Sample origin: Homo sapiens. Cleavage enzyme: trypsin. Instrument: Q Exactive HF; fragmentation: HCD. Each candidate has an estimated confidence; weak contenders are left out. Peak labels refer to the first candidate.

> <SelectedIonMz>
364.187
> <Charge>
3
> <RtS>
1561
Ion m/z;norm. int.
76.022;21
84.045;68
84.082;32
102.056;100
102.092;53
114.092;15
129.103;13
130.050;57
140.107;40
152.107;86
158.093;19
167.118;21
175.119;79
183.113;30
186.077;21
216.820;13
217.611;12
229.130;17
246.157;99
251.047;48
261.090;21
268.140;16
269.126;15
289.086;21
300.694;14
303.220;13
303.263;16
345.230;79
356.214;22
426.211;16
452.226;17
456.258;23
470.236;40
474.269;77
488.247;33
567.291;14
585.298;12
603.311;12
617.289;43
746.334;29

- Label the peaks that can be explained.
  y1 +R (175.119) | y2 +A (246.157) | y4 +EV (474.269) | y5 +E (603.311) | b4 (488.247) | b5 +E (617.289) | b6 +E (746.334) | y1-NH3 (158.093) | y2-NH3 (229.130) | y4-H2O (456.258) | y5-H2O (585.298) | b2-H2O (268.140) | b2-NH3 (269.126) | b4-H2O (470.236) | a1 (102.056) | imm E-H2O (84.045)

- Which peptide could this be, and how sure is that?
  ERTTEEVAR
Confidence in the match: 99%

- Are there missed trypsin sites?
  Yes, 1: after R2.

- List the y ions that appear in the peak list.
  y1, y2, y4 and y5.